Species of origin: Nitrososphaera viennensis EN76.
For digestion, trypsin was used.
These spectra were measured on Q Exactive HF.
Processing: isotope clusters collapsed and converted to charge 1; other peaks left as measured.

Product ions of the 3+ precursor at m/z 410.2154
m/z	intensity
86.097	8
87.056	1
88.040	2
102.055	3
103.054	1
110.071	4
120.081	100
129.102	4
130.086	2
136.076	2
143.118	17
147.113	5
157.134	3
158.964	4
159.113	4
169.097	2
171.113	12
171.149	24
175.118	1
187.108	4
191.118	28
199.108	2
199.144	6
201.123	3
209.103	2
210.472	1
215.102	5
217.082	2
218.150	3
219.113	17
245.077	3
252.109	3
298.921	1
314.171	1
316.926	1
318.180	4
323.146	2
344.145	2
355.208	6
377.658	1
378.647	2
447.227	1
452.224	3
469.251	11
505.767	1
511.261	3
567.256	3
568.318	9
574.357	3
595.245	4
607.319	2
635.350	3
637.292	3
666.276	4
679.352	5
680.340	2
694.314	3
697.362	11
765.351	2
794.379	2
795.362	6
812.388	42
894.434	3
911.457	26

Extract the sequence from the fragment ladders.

The precursor is at m/z 410.2154, its charge is 3+, and its neutral mass is 1227.624 Da.

Series: y; read from: C-terminus; start: water plus a proton (19.018):
y1 147.113: +128.095 = K
y2 218.150: +71.037 = A
y3 355.208: +137.058 = H
y4 469.251: +114.043 = N
y5 568.318: +99.067 = V
y6 697.362: +129.044 = E
y7 812.388: +115.026 = D
y8 911.457: +99.069 = V
Step from the final y ion to the whole peptide (MH+): 317.17 = residues left unassigned

Reading the b ions from the N-terminus, with a proton (1.007) as the start:
b2 219.113: +218.106 = a gap that may be A + F (this step gives no order)
b3 318.180: +99.067 = V

These steps get as far as [218.106]VVDEVNHAK, leaving the gaps open.

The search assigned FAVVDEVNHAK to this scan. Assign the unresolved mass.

The gap of 218.106 is FA, calculated 218.106.
Its calculated mass is 1227.625 Da, and the precursor gives 1227.624.

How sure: 0.99
Fragment annotation: 147.113 (y1); 218.150 (y2); 355.208 (y3); 469.251 (y4); 568.318 (y5); 697.362 (y6); 812.388 (y7); 911.457 (y8); 505.767 (y9^2+); 219.113 (b2); 318.180 (b3); 129.102 (y1-H2O); 130.086 (y1-NH3); 201.123 (y2-NH3); 452.224 (y4-NH3); 679.352 (y6-H2O); 680.340 (y6-NH3); 794.379 (y7-H2O); 795.362 (y7-NH3); 894.434 (y8-NH3); 447.227 (y8-H2O^2+); 191.118 (a2); 143.118 (internal AV-CO); 171.113 (internal AV); 171.149 (internal VV-CO); 187.108 (internal VD-CO); 199.144 (internal VV); 209.103 (internal HA); 215.102 (internal VD); 217.082 (internal DE-CO); 245.077 (internal DE); 252.109 (internal NH); 314.171 (internal VVD); 323.146 (internal NHA); 344.145 (internal VDE); 87.056 (Imm-N); 88.040 (Imm-D); 102.055 (Imm-E); 110.071 (Imm-H); 120.081 (Imm-F)